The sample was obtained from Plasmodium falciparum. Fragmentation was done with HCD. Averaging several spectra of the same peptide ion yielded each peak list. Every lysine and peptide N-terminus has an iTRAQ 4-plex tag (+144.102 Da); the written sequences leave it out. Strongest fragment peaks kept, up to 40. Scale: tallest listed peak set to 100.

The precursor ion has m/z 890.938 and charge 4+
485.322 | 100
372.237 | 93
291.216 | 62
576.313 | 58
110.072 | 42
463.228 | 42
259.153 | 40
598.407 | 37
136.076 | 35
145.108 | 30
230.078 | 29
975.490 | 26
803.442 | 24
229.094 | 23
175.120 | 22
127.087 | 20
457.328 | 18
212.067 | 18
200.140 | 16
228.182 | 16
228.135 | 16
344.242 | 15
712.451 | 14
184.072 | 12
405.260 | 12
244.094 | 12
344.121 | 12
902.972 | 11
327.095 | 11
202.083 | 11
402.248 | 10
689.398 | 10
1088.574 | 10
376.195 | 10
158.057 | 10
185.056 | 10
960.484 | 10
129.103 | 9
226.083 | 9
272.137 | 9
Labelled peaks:
y1 +R: 175.120
y3 +SN: 376.195
y4 +S: 463.228
y5 +I: 576.313
y6 +I: 689.398
y7 +N: 803.442
y9 +GD: 975.490
y10 +L: 1088.574
y15(2+): 902.972
y16(2+) +D: 960.484
b1 +N: 259.153
b2 +I: 372.237
b3 +I: 485.322
b4 +I: 598.407
b5 +N: 712.451
y2-NH3: 272.137
a2: 344.242
a3: 457.328
internal SN-H2O: 184.072
internal IN-CO: 200.140
internal SN: 202.083
internal NE-H2O: 226.083
internal IN: 228.135
internal NN: 229.094
internal ND: 230.078
internal NE: 244.094
internal NND: 344.121
intact tag: 145.108
Top candidate: NIIINNDEDNDNIDSKNNELGDNIISSNR [0.99]
Monoisotopic mass: 3559.7230 Da
Intensity explained: 74%
Cleavages seen: 15 of 28
Order taken from the database: N6-I13, S15-E19, G21-D22, S27-N28